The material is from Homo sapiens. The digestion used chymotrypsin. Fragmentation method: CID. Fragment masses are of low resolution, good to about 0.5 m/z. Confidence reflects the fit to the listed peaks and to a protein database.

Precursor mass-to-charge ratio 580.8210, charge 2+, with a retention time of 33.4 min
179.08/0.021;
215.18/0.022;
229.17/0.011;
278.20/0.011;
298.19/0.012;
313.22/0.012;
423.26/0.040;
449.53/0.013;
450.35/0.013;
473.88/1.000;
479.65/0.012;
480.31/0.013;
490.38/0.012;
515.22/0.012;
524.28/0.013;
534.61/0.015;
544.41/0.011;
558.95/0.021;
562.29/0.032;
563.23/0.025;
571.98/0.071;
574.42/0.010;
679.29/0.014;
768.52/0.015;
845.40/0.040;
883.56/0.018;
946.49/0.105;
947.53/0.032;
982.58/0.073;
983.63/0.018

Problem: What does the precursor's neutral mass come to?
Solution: Taking the proton mass 1.00728 off the m/z and then multiplying by 2 gives 1159.627 Da.

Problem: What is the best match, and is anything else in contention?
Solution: ITPGLKTTAVC[+57.0215] - 0.99

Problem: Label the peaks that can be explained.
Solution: 179.08 y1, 946.49 y9, 473.88 y9^2, 215.18 b2, 883.56 b9, 982.58 b10, 571.98 p-H2O^2, 947.53 y9+i, 983.63 b10+i

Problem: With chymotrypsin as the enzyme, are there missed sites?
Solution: Total missed: 1 (after L5).

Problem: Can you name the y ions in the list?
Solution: y1 and y9.

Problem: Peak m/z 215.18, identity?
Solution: m/z 215.18 is identified as b2, representing the first 2 residues (IT), charge 1+.

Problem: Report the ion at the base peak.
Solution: m/z 473.88 represents y9^2, namely the last 9 residues (PGLKTTAVC), charge 2+.